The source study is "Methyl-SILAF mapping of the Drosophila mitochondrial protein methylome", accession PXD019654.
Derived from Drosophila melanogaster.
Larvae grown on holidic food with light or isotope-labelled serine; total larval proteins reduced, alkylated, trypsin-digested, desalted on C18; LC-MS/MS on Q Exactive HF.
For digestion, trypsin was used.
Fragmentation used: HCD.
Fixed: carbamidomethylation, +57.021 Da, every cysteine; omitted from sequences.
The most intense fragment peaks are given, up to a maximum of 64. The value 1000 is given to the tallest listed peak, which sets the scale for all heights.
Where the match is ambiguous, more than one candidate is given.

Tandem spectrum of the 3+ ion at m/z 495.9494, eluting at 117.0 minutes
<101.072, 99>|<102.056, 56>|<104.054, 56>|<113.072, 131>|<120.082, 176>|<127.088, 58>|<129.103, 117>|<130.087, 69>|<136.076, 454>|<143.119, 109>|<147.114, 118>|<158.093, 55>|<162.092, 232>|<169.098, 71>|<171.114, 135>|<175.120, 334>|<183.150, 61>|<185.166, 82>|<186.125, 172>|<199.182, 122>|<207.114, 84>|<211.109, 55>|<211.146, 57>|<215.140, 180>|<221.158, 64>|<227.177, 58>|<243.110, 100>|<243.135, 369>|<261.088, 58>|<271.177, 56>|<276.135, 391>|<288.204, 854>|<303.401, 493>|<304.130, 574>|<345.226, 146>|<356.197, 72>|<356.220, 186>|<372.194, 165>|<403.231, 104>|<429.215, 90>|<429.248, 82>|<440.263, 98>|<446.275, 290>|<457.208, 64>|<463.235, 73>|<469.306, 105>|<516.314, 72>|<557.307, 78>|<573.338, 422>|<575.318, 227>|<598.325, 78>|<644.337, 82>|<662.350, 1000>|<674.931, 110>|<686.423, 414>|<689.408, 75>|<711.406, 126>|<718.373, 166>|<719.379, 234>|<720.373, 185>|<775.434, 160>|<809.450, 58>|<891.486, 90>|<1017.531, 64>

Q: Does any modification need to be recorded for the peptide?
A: Modifications to report: none.

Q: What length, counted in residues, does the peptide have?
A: Peptide length = 13 residues.

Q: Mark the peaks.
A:
175.120 → y1
288.204 → y2
345.226 → y3
446.275 → y4
575.318 → y5
662.350 → y6
775.434 → y7
1017.531 → y9
243.135 → b2
356.220 → b3
469.306 → b4
711.406 → b6
158.093 → y1-NH3
271.177 → y2-NH3
429.248 → y4-NH3
557.307 → y5-H2O
644.337 → y6-H2O
215.140 → a2
356.197 → int. INQ
101.072 → Imm-Q
102.056 → Imm-E

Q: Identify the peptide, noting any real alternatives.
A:
* IELINQLSETGLR, 99%

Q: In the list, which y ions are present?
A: y1, y2, y3, y4, y5, y6, y7 and y9.

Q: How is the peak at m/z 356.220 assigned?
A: For m/z 356.220, the assignment is b3: the first 3 residues (IEL), charge 1+.

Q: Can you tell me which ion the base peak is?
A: m/z 662.350 is labelled y6, which refers to the last 6 residues (SETGLR), charge 1+.

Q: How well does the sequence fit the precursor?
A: Theoretical m/z = 495.9472, thus error = +4.4 ppm.